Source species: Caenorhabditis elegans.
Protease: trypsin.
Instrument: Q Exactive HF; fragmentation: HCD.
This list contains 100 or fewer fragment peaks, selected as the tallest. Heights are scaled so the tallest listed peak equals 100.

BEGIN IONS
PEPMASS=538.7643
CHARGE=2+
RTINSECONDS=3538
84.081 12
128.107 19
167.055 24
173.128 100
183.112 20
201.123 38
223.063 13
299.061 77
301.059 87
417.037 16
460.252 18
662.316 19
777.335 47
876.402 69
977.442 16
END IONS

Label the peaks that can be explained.
mz,ion
460.252,y4
662.316,y6
777.335,y7
876.402,y8
977.442,y9
201.123,b2
183.112,b2-H2O
173.128,a2

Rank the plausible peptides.
VTVDSDTSPR
P(correct): 0.99

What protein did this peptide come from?
SH3 domain-containing protein (eps-8, A0A4V6M3U0), residues 610 to 619.

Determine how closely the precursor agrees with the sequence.
Compared with the calculated m/z (538.7646), the error amounts to -0.5 ppm.

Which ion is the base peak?
The ion at m/z 173.128 is a2, corresponding to the first 2 residues (VT), charge 1+, minus CO.